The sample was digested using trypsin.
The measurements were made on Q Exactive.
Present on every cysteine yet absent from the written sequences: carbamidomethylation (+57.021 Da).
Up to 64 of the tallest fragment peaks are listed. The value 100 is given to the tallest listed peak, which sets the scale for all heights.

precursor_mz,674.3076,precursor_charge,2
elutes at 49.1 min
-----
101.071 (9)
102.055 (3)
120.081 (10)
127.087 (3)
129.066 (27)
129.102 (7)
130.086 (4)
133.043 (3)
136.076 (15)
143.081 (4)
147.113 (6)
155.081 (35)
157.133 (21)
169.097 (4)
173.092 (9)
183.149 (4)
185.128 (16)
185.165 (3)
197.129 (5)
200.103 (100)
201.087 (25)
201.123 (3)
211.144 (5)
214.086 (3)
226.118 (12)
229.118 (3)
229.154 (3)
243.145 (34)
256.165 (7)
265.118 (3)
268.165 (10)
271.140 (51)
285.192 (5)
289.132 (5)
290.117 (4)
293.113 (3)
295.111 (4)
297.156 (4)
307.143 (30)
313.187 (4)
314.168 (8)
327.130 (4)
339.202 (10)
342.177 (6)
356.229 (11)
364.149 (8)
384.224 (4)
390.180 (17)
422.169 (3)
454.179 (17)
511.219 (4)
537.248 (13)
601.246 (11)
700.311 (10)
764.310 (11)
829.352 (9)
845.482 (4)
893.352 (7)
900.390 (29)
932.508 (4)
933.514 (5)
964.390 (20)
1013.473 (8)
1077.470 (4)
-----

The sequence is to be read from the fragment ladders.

Neutral precursor mass: 1346.601 Da, from m/z 674.3076 at charge 2+.

Start at 19.018 (water plus a proton) and follow the y series from the C-terminus:
y1 147.113: +128.095 = K
y2 307.143: +160.030 = C(+57.02)
y3 454.179: +147.036 = M(+15.99)
y4 601.246: +147.067 = F
y5 764.310: +163.064 = Y
y6 893.352: +129.042 = E
y7 964.390: +71.038 = A
y8 1077.470: +113.080 = L/I
Beyond the last y ion, up to the whole peptide (MH+): 270.14 = a gap consistent with N + R

With a proton (1.007) as the starting point, the b ladder from the N-terminus reads:
b? 129.066: +128.059 = a gap consistent with Q, or A + G
b? 200.103: +71.037 = A
b? 271.140: +71.037 = A
b? 384.224: +113.084 = L/I

Result: {128.059}AALAEYFM[Oxidation]CK, incomplete where a mass is shown. L stands for leucine or isoleucine, which have the same mass.

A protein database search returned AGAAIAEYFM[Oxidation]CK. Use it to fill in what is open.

AG weighs 128.059, for the gap of 128.059.
The whole peptide comes to 1346.600 Da, against 1346.601 measured.

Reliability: 0.99
Assigned peaks:
* 101.071 = a_2
* 102.055 = imm. E
* 120.081 = imm. F
* 129.066 = b_2
* 129.102 = y_1-H2O
* 130.086 = y_1-NH3
* 133.043 = imm. C(cam)
* 136.076 = imm. Y
* 143.081 = int AA
* 147.113 = y_1
* 157.133 = int AI-CO
* 173.092 = int AE-CO
* 185.128 = int AI
* 200.103 = b_3
* 201.087 = int AE
* 243.145 = a_4
* 256.165 = int AAI
* 265.118 = int EY-CO
* 271.140 = b_4
* 289.132 = y_2-H2O
* 290.117 = y_2-NH3
* 293.113 = int EY
* 295.111 = int FM[Oxidation]
* 307.143 = y_2
* 313.187 = int GAAI
* 314.168 = int IAE
* 356.229 = a_5
* 364.149 = int AEY
* 384.224 = b_5
* 390.180 = y_3-CH4SO
* 454.179 = y_3
* 511.219 = int AEYF
* 537.248 = y_4-CH4SO
* 601.246 = y_4
* 700.311 = y_5-CH4SO
* 764.310 = y_5
* 829.352 = y_6-CH4SO
* 893.352 = y_6
* 900.390 = y_7-CH4SO
* 964.390 = y_7
* 1013.473 = y_8-CH4SO
* 1077.470 = y_8